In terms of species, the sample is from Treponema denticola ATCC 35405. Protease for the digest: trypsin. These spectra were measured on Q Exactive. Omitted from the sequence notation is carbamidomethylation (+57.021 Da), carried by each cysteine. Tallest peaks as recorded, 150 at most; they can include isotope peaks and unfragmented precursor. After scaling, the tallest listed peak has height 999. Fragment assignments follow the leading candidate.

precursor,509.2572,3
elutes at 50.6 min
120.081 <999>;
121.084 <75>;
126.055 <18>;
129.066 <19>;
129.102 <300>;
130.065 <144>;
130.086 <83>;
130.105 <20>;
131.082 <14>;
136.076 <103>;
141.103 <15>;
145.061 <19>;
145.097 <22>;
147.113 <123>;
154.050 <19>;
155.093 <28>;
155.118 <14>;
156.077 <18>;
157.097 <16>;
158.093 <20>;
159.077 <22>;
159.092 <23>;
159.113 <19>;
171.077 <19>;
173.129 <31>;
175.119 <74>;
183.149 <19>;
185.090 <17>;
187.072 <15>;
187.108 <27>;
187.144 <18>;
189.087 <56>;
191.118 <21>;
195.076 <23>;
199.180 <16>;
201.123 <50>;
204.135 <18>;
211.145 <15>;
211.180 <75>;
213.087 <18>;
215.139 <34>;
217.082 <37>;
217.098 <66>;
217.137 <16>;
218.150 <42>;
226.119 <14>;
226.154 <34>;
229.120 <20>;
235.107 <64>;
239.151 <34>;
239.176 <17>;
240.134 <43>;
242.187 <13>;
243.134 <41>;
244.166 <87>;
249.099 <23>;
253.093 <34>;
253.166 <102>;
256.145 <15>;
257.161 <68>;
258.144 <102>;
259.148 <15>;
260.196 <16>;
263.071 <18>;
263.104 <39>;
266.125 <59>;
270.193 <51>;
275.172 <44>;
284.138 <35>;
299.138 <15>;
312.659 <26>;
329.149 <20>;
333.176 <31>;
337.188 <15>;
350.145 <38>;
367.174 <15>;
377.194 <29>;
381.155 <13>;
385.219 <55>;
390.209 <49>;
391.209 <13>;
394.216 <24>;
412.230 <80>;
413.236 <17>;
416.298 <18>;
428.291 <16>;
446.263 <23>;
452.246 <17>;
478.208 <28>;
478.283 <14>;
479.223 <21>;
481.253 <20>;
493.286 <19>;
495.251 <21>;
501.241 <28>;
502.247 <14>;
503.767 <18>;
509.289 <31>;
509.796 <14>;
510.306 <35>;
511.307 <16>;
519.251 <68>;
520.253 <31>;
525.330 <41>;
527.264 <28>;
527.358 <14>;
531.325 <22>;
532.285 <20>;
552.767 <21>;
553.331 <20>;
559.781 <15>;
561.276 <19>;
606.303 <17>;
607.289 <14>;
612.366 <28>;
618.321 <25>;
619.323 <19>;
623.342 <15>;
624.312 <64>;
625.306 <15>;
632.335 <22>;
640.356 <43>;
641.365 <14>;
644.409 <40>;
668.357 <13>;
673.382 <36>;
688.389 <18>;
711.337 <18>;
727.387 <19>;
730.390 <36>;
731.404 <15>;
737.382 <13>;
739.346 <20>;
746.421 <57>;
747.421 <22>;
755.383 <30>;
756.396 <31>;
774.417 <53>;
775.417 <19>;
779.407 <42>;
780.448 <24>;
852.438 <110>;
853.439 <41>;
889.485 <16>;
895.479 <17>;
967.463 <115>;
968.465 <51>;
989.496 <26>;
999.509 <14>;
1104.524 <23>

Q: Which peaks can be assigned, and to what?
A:
147.113: y1
275.172: y2
412.230: y3
527.264: y4
624.312: y5
312.659: y5^2+
711.337: y6
632.335: y10^2+
263.104: b2
532.285: b4
999.509: b8
129.102: y1-H2O
130.086: y1-NH3
257.161: y2-H2O
258.144: y2-NH3
606.303: y5-H2O
607.289: y5-NH3
235.107: a2
350.145: PDH internal
381.155: DHQ internal
385.219: DIR internal
478.208: PDHQ internal
120.081: immonium F
159.092: immonium W
121.084: immonium F isotope
130.105: y1-H2O isotope
259.148: y2-NH3 isotope
413.236: y3 isotope

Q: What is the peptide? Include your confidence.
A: FDIRPWSPDHQK [99%]

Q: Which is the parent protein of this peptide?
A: Transcriptional coactivator p15 (PC4) C-terminal domain-containing protein (TDE_2571, Q73K20), residues 41 to 52.